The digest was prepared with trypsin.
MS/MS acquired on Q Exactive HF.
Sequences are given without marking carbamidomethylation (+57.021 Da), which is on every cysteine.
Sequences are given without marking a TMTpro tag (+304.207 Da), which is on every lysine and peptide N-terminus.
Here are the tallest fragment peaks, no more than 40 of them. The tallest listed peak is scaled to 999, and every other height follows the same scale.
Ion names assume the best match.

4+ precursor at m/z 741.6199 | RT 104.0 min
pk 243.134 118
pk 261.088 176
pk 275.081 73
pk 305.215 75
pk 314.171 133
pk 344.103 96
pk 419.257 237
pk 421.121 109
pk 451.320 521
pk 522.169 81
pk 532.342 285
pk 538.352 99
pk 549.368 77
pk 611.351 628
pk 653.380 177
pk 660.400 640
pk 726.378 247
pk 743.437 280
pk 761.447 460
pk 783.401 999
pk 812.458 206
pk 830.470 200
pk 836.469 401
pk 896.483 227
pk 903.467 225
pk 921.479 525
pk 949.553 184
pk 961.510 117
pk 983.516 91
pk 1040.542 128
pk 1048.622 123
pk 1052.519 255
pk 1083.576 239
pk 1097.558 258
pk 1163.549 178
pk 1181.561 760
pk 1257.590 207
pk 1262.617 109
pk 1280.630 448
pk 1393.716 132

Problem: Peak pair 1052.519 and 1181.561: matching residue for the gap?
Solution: The match is glutamate (E): gap 129.042, residue mass 129.043.

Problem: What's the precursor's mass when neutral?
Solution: The value is 2962.450 Da, the product of (m/z − 1.00728) and 4.

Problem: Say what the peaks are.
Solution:
y4 783.401
b7 1181.561
b3 660.400
y2 611.351
b5 921.479
y1 451.320
b4 761.447
b8 1280.630
b2 532.342
b4-H2O 743.437
y8 1097.558
b6 1052.519
y3 726.378
b1 419.257
y5 896.483
b5-H2O 903.467
y9 1257.590
b7-H2O 1163.549
internal ME 261.088
internal LEA 314.171
b9 1393.716
y7 1040.542
internal LE 243.134
b8-H2O 1262.617
internal CME 421.121
y6 983.516
internal TCME 522.169
cleaved tag 305.215
internal CGG 275.081

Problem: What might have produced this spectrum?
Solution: NLQTCMEVLEALCGGSLGDCK
Probability: 0.99

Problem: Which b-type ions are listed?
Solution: b1, b2, b3, b4, b5, b6, b7, b8 and b9.